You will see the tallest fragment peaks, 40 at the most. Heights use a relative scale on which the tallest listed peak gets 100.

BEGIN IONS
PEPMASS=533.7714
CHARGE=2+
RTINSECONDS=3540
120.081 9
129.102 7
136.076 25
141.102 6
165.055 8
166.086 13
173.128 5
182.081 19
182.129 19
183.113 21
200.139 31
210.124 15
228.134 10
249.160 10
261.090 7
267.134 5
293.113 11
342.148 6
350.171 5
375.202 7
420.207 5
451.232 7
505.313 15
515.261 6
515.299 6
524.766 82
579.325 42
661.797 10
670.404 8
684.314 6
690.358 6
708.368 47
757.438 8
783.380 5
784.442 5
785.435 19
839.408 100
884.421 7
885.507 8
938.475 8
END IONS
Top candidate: QVMEGRVTF
Reliability: almost certain
Elemental formula: C46H75N13O14S
Monoisotopic mass: 1065.5277 Da
Precursor error: +0.5 ppm
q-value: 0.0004
From protein: ADP-ribosylation factor-binding protein GGA2 (GGA2, Q9UJY4)
Protein's organism: Homo sapiens
Observed mass: 1065.528 Da
Annotation: 120.081 = immonium F, 166.086 = y1, 200.139 = a2, 210.124 = b2-18, 228.134 = b2, 261.090 = int(ME), 267.134 = y2, 342.148 = b3-17, 420.207 = y7(2+), 451.232 = b8(2+), 524.766 = precursor-18(2+), 579.325 = y5, 684.314 = b6-17, 690.358 = y6-18, 708.368 = y6, 783.380 = b7-17, 839.408 = y7, 884.421 = b8-17, 938.475 = y8

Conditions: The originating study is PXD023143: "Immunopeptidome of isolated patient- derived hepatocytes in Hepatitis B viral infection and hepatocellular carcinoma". Sample: Homo sapiens. Sample details: extract: HLA-I bound peptides (immunoprecipitation). There was no protease digestion in this experiment. Acquired on Orbitrap Fusion Lumos with HCD.